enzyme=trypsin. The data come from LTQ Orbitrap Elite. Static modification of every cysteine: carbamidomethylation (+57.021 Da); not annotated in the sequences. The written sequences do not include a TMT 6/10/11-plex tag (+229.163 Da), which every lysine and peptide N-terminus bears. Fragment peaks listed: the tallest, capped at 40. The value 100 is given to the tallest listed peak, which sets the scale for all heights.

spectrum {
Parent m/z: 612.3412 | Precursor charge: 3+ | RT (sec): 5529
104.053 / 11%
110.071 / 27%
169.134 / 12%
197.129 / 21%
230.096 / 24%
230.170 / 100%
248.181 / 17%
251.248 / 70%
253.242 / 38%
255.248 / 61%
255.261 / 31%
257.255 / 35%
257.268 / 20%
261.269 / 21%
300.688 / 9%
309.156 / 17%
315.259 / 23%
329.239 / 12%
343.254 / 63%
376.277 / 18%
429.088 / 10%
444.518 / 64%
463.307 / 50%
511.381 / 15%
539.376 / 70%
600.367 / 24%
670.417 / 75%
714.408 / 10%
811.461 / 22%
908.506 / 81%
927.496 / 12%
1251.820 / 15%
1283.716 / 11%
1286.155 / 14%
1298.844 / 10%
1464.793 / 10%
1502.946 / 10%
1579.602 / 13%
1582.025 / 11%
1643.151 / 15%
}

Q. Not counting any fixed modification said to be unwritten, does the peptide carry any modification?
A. Negative.

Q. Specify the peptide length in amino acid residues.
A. A total of 12 residues.

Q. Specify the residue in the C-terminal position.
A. K, lysine.

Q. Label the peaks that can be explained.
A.
376.277,y1 +K
463.307,y2 +S
600.367,y3 +H
300.688,y3^2+
714.408,y4 +N
811.461,y5 +P
908.506,y6 +P
343.254,b1 +L
539.376,b3 +PV
670.417,b4 +M
927.496,b6 +PC
315.259,a1
511.381,a3
169.134,internal PV-CO
197.129,internal PV
309.156,internal PPN
104.053,immonium M
110.071,immonium H
230.170,intact tag

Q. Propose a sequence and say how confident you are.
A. {"LPVMPCPPNHSK": "99%"}